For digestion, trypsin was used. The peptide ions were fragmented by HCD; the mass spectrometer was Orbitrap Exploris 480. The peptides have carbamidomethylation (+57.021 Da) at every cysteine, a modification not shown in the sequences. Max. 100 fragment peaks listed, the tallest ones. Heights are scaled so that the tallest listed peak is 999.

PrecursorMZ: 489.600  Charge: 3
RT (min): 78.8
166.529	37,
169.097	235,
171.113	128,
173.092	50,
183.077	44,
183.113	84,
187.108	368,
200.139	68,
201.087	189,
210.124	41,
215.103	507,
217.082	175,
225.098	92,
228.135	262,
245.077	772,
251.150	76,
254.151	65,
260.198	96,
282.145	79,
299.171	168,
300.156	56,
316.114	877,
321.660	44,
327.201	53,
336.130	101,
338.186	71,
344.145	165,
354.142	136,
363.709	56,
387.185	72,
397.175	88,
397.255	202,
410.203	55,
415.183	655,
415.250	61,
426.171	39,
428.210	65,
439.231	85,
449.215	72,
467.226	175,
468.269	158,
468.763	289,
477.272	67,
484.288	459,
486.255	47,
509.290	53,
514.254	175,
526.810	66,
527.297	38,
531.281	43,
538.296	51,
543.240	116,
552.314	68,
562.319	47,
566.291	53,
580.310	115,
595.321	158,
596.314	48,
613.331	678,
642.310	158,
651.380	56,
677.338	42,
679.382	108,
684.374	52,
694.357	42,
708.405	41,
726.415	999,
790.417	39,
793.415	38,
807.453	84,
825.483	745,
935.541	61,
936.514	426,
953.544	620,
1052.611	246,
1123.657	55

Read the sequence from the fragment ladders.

Precursor record: m/z 489.600 | charge 3+ | neutral mass 1465.778 Da.

Reading the y ions from the C-terminus, with water plus a proton (19.018) as the start:
y2 260.198: +241.180 = a gap (could be K + L/I, in either order)
y3 397.255: +137.057 = H
y4 484.288: +87.033 = S
y5 613.331: +129.043 = E
y6 726.415: +113.084 = L/I
y7 825.483: +99.068 = V
y8 953.544: +128.061 = Q
y9 1052.611: +99.067 = V
y10 1123.657: +71.046 = A
Taking the last y ion from MH+ leaves 343.13 = residues not identified by this step

b ions: N-terminus first, starting mass one proton (1.007):
b2 215.103: +214.096 = a gap (could be D + V, in either order)
b3 344.145: +129.042 = E
b4 415.183: +71.038 = A
b5 514.254: +99.071 = V
b6 642.310: +128.056 = Q

These steps get as far as [214.096]EAVQVLESH[241.180], leaving the gaps open. Any L could be I.

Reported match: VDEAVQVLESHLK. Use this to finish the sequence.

VD weighs 214.095, for the gap of 214.096.
LK weighs 241.179, for the gap of 241.180.
Its calculated mass is 1465.778 Da, and the precursor gives 1465.778.

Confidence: 99%
Marked peaks:
260.198,y_2
397.255,y_3
484.288,y_4
613.331,y_5
726.415,y_6
363.709,y_6++
825.483,y_7
953.544,y_8
477.272,y_8++
1052.611,y_9
526.810,y_9++
1123.657,y_10
215.103,b_2
344.145,b_3
415.183,b_4
514.254,b_5
642.310,b_6
595.321,y_5-H2O
708.405,y_6-H2O
935.541,y_8-H2O
936.514,y_8-NH3
468.269,y_8-H2O++
468.763,y_8-NH3++
397.175,b_4-H2O
187.108,a_2
387.185,a_4
486.255,a_5
171.113,int(AV)
173.092,int(EA-CO)
183.077,int(EA-H2O)
200.139,int(VQ-CO)
201.087,int(EA)
217.082,int(ES)
225.098,int(SH)
228.135,int(VQ)
245.077,int(DE)
251.150,int(HL)
282.145,int(EAV-H2O)
299.171,int(AVQ)
300.156,int(EAV)
316.114,int(DEA)
327.201,int(VQV)
336.130,int(ESH-H2O)
354.142,int(ESH)
467.226,int(LESH)